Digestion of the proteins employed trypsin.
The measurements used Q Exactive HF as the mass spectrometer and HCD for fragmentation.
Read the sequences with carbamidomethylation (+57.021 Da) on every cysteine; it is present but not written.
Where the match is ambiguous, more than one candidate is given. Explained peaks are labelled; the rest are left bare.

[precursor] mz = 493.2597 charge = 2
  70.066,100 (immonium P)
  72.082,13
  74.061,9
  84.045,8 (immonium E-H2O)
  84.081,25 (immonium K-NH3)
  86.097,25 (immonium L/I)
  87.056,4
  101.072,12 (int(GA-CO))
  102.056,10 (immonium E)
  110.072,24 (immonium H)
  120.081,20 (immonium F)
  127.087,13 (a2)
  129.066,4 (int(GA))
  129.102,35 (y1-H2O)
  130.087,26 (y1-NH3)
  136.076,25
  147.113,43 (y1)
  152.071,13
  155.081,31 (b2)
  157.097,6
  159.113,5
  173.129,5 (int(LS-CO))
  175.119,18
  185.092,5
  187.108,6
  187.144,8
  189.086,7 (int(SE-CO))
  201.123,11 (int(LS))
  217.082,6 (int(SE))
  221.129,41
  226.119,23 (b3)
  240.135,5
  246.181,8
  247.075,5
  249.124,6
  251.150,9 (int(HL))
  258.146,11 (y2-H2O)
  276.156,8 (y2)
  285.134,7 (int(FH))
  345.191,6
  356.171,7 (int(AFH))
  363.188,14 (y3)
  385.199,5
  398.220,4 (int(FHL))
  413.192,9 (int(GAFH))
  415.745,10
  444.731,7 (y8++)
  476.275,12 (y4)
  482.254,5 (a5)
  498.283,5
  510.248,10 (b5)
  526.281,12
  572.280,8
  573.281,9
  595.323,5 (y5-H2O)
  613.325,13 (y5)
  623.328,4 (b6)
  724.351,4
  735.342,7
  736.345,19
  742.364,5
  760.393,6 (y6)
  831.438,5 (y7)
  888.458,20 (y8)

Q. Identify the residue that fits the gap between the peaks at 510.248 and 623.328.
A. For a gap of 113.080, the match is leucine or isoleucine (L/I), with residue mass 113.084.

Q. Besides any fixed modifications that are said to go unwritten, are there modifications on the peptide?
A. No.

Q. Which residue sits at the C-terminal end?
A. Lysine, K.

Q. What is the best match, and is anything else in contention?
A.
#1 PGAFHLSEK | confident

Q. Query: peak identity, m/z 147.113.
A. The ion y1 accounts for m/z 147.113: the last residue (K), charge 1+.

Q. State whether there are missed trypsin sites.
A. No.

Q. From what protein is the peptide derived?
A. Basement membrane proteoglycan (unc-52, Q06561, Caenorhabditis elegans), residues 416 to 424.

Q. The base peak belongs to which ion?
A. That's immonium P at m/z 70.066, in other words the immonium ion of proline.